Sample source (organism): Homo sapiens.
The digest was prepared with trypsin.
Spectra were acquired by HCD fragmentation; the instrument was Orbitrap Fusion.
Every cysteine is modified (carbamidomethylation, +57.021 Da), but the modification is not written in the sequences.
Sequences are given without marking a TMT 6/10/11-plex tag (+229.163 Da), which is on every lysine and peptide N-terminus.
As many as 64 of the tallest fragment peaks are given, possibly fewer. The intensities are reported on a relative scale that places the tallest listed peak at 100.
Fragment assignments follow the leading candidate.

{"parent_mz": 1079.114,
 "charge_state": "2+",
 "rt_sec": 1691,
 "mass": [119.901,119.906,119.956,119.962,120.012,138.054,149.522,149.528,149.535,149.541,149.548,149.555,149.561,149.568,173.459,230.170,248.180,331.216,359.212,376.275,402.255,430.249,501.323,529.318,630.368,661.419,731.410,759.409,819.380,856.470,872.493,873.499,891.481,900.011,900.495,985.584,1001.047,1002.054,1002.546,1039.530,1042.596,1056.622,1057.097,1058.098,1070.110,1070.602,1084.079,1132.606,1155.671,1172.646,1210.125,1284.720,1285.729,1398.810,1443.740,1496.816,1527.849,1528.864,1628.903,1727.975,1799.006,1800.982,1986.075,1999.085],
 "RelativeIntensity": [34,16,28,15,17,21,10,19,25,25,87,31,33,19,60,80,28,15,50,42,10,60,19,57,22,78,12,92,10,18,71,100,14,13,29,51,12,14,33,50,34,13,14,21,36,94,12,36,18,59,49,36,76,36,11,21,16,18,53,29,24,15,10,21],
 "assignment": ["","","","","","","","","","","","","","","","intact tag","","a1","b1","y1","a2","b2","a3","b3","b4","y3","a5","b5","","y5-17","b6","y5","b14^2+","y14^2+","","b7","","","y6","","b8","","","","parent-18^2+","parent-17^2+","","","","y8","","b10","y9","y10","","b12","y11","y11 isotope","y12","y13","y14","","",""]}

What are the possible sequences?
EAVTEILGIEPDREK
Estimated confidence: confident
Also possible: none found

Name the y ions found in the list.
y1, y3, y5, y6, y8, y9, y10, y11, y12, y13 and y14.